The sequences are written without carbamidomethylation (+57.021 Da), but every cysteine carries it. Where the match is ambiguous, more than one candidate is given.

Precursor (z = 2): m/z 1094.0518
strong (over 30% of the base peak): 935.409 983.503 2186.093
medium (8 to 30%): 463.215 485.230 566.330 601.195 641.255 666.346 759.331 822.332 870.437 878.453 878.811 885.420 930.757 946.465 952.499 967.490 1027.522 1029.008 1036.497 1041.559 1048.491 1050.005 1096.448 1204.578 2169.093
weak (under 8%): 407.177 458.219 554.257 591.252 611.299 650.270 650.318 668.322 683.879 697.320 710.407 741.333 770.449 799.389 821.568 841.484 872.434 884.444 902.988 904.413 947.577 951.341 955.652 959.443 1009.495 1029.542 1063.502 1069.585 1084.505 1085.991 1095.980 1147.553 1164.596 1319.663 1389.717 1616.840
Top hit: VANAESLNAIGVLIYM(ox)DYSK, probability 0.90
Modified residues: oxidation on M16 | Molecular formula: C97H155N23O32S | Intensity explained: 29% | Bonds covered: 8 of 19 | Protein match: Transferrin receptor protein 1 (TFRC, A0AAA9U1C1) | Protein positions: 314-333
Fragment matches:
822.332	y6
935.409	y7
1048.491	y8
1147.553	y9
1204.578	y10
485.230	b5
799.389	b8
870.437	b9
983.503	b10
641.255	y5-H2O
554.257	b6-H2O
668.322	b7-NH3

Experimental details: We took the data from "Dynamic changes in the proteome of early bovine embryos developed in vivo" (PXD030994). The sample is from Bos taurus. Digest: trypsin. The instrument was timsTOF Pro.